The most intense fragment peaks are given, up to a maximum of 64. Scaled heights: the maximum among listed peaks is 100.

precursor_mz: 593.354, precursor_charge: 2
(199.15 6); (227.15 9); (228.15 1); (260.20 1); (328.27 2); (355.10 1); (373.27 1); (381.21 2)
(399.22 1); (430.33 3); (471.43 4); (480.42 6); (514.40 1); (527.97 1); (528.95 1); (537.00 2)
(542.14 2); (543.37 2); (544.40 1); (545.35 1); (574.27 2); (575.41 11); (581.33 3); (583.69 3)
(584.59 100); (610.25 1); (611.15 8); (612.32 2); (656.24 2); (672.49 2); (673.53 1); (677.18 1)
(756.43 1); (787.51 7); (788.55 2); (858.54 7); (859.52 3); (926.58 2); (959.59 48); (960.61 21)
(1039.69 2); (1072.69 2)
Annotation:
260.20,y2 +LK
430.33,y4 +GL
672.49,y6 +EL
787.51,y7 +D
858.54,y8 +A
959.59,y9 +T
480.42,y9++
537.00,y10++ +L
227.15,b2 +IL
328.27,b3 +T
756.43,b7
926.58,b9 +GL
1039.69,b10 +L
471.43,y9-H2O++
199.15,a2
584.59,parent-H2O++
788.55,y7 13C
859.52,y8 13C
960.61,y9 13C
Top candidate: ILTADELGLLK
Estimated confidence: confident, 99%
Modifications: none
Formula: C54H96N12O17
Monoisotopic mass: 1184.7016 Da
Intensity explained: 82%
Bond coverage: 8 of 10
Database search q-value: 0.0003
Protein: Uncharacterized protein (CHLRE_17g718650v5, A0A2K3CQ53)
Protein positions: 22-32
Species: Chlamydomonas reinhardtii
Neutral mass: 1184.693 Da
Stretches of unproven order: E6-L7, G8-L9

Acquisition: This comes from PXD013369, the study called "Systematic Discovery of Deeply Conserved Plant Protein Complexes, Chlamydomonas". The sample comes from Chlamydomonas reinhardtii. Recorded for this sample: run type: fraction series; strain: UTEX 2337 (cell wall-less); material: whole cells; extract: nuclear extract (CelLytic PN kit); method: size exclusion fractionation (BioSep-SEC-s4000), Orbitrap Fusion; fraction: 34. The protease used was trypsin. Expect fragment mass errors of up to 0.5 m/z.